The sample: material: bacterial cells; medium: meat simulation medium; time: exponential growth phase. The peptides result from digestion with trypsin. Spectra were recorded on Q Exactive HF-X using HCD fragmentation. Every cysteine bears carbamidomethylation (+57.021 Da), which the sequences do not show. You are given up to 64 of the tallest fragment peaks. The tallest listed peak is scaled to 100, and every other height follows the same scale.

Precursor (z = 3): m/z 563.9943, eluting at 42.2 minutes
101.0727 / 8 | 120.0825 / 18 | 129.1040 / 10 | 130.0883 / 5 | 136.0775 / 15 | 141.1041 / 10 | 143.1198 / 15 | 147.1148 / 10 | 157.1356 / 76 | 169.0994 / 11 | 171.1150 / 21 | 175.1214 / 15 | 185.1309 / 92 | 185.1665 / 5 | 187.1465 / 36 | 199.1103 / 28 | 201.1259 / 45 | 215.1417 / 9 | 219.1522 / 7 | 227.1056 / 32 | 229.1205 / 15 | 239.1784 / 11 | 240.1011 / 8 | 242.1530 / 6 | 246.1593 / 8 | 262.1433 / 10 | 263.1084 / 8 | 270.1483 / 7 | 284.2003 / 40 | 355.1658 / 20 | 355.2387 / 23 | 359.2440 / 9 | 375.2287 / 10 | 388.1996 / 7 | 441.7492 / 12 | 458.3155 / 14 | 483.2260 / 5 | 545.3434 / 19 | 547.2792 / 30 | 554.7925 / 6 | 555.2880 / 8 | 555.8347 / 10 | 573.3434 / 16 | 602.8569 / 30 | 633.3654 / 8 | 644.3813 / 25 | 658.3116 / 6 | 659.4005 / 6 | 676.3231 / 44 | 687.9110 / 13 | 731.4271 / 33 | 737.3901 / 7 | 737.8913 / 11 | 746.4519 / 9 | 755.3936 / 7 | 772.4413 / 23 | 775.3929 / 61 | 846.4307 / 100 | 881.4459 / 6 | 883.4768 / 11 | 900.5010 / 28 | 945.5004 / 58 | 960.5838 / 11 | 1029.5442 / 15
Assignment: DLSGIN[Deamidated]GVVRPGIVHR [good]
Mods: deamidation on N6
Monoisotopic mass: 1688.9322 Da
Mass error: +17.1 ppm
Matched intensity: 16%
Species: Carnobacterium maltaromaticum
Observed mass: 1688.961 Da
Order not shown by the fragments: D1-L2, V8-H15
Peaks accounted for: y1 175.1214; y10(2+) 545.3434; y11(2+) 602.8569; y12(2+) 659.4005; y13(2+) 687.9110; y14(2+) 731.4271; b2 229.1205; b7 658.3116; b4-H2O 355.1658; a2 201.1259